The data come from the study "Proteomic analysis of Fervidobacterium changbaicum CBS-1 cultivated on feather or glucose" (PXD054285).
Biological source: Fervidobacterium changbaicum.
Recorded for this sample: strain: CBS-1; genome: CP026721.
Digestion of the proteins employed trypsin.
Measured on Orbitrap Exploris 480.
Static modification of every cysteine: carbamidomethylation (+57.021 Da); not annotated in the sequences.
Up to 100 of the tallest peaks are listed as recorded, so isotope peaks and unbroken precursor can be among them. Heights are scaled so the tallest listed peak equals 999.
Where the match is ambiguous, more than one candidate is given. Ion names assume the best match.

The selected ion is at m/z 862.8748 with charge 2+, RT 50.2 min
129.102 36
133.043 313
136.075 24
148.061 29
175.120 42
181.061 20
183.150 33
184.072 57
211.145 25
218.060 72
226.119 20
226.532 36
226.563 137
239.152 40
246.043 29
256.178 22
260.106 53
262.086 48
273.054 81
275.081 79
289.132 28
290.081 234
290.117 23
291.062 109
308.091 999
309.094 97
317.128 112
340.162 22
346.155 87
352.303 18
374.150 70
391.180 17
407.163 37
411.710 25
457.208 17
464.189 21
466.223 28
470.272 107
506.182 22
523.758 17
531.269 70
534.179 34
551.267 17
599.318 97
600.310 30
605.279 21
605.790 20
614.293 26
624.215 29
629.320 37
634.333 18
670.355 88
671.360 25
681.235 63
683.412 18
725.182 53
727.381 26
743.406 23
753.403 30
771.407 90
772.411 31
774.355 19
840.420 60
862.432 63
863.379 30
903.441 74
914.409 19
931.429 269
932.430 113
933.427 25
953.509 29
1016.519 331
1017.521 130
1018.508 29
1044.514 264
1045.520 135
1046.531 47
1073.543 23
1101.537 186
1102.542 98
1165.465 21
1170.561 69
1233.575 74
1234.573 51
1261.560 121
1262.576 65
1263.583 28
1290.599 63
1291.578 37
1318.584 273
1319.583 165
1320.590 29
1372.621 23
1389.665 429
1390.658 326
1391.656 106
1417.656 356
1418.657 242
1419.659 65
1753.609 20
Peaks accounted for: 148.061 [y1 +E], 308.091 [y2 +C], 407.163 [y3 +V], 464.189 [y4 +G], 624.215 [y5 +C], 681.235 [y6 +G], 256.178 [b2 +VR], 470.272 [b4 +VD], 599.318 [b5 +E], 670.355 [b6 +A], 771.407 [b7 +T], 931.429 [b8 +C], 466.223 [b8++], 1044.514 [b9 +I], 1101.537 [b10 +G], 551.267 [b10++], 1261.560 [b11 +C], 1318.584 [b12 +G], 1417.656 [b13 +V], 290.081 [y2-H2O], 239.152 [b2-NH3], 753.403 [b7-H2O], 914.409 [b8-NH3], 457.208 [b8-H2O++], 743.406 [a7], 903.441 [a8], 1016.519 [a9], 1073.543 [a10], 1233.575 [a11], 1290.599 [a12], 1389.665 [a13], 218.060 [internal GC], 260.106 [internal VC], 262.086 [internal TC], 275.081 [internal GCG], 317.128 [internal CGV], 374.150 [internal GCGV], 133.043 [immonium C(cam)], 309.094 [y2 M+1], 671.360 [b6 M+1], 772.411 [b7 M+1], 932.430 [b8 M+1], 933.427 [b8 M+2], 1017.521 [a9 M+1], 1045.520 [b9 M+1], 1046.531 [b9 M+2], 1102.542 [b10 M+1], 1234.573 [a11 M+1], 1319.583 [b12 M+1], 1320.590 [b12 M+2], 1390.658 [a13 M+1], 1391.656 [a13 M+2], 1418.657 [b13 M+1], 1419.659 [b13 M+2]
Proposed peptide: VRVDEATCIGCGVCE
Posterior probability: 0.99
Modifications: only the fixed ones; Chemical formula: C67H113N21O26S3; Theoretical neutral mass: 1723.7328 Da; Explained intensity: 80%; Backbone bonds with an ion: 12 of 14; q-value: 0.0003; Source protein: Ferredoxin (CBS1_07995, A0ABX5QT23); Neutral mass: 1723.735 Da; Cleavage: one end was not made by the enzyme; Residues the ladder does not order: V1-R2, V3-D4